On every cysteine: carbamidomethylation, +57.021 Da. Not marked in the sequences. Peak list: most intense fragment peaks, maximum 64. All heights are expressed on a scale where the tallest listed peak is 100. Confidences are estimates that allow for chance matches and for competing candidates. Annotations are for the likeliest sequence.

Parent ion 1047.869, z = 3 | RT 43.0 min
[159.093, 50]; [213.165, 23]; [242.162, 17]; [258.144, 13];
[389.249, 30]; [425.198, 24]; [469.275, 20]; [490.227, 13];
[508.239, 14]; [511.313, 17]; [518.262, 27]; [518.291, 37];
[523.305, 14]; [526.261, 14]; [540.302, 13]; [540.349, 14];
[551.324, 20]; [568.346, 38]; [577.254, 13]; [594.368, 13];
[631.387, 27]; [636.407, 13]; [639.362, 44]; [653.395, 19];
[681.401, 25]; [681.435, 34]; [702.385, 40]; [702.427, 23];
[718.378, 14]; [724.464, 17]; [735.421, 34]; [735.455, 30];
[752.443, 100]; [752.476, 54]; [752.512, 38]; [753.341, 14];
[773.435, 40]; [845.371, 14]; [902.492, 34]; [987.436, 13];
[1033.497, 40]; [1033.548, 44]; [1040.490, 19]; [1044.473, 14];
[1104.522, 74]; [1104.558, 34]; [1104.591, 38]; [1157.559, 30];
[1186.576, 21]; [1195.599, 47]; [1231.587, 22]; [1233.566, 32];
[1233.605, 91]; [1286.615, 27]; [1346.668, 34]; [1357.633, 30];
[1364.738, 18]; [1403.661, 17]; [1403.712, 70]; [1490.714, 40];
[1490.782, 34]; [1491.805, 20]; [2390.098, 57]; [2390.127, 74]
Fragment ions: 389.249 [y3+]; 518.291 [y4+]; 631.387 [y5+]; 702.385 [y6+]; 773.435 [y7+]; 902.492 [y8+]; 1033.548 [y9+]; 1104.558 [y10+]; 1233.605 [y11+]; 1346.668 [y12+]; 1403.712 [y13+]; 1490.714 [y14+]; 2390.127 [y22+]; 1195.599 [y22++]; 213.165 [b2+]; 568.346 [b5+]; 681.435 [b6+]; 752.476 [b7+]; 1364.738 [b13+]; 258.144 [y2-H2O+]; 1186.576 [y22-H2O++]; 551.324 [b5-NH3+]; 735.455 [b7-NH3+]; 540.349 [a5+]; 724.464 [a7+]; 425.198 [int PPET]; 469.275 [int LQNI]; 159.093 [imm W]
Interpretation: IVLQNIAPPETTSWTSGLEAMEAALELEK
How sure: 0.99
Molecular formula: C139H225N33O47S
Calculated monoisotopic mass: 3140.5951 Da
Backbone bonds with an ion: 17 of 28
Measured neutral mass: 3140.585 Da

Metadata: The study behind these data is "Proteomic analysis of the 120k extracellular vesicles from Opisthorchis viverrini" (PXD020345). Species of origin: Opisthorchis viverrini. Sample details: material: 120k extracellular vesicles from adult worm excretory/secretory products; medium: RPMI 1640 with 1% glucose; extract: intravesicular cargo proteins (sonication release); fraction: gel slice 5. The proteins had been digested by trypsin. The experiment used TripleTOF 6600 as its mass spectrometer.